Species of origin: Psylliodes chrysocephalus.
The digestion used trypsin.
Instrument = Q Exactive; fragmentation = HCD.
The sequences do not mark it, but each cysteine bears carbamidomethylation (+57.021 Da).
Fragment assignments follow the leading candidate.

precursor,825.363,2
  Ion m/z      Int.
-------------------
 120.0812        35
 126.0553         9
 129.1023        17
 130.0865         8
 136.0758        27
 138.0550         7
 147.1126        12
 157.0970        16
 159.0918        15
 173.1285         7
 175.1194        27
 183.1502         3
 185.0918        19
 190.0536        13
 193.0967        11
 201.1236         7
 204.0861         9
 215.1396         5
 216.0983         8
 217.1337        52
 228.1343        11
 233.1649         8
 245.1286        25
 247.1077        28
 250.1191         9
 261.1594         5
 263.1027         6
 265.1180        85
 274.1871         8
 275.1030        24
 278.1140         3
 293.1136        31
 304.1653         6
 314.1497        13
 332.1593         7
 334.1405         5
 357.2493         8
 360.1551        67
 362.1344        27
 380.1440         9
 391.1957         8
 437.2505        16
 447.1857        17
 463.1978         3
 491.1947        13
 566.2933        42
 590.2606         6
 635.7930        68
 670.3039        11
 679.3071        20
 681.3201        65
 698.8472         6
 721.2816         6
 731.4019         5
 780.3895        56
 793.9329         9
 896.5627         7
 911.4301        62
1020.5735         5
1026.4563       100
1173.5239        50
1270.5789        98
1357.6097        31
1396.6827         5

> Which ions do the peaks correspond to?
- y1, 175.1194
- y2, 274.1871
- y3, 437.2505
- y4, 566.2933
- y5, 681.3201
- y6, 780.3895
- y7, 911.4301
- y8, 1026.4563
- y9, 1173.5239
- y10, 1270.5789
- y10²⁺, 635.7930
- y11, 1357.6097
- y11²⁺, 679.3071
- b2, 293.1136
- b3, 380.1440
- y11-H2O²⁺, 670.3039
- b2-H2O, 275.1030
- b3-H2O, 362.1344
- b6-H2O, 721.2816
- a2, 265.1180
- int. SP-CO, 157.0970
- int. SP, 185.0918
- int. PF-CO, 217.1337
- int. PF, 245.1286
- int. FD, 263.1027
- int. SPF-H2O, 314.1497
- int. SPF, 332.1593
- int. PFD, 360.1551
- int. SPFD, 447.1857
- int. PFDM, 491.1947
- int. PFDMV, 590.2606
- imm(F), 120.0812
- imm(Y), 136.0758

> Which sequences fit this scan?
EYSPFDMVDEYVR - very high

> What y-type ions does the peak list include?
y1, y2, y3, y4, y5, y6, y7, y8, y9, y10 and y11.

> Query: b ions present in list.
b2 and b3.

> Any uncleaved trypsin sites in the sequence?
Missed sites: 0.

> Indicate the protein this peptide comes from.
Glucose-methanol-choline oxidoreductase N-terminal domain-containing protein (PSYICH_LOCUS8376, A0A9P0CWK8), residues 20 to 32.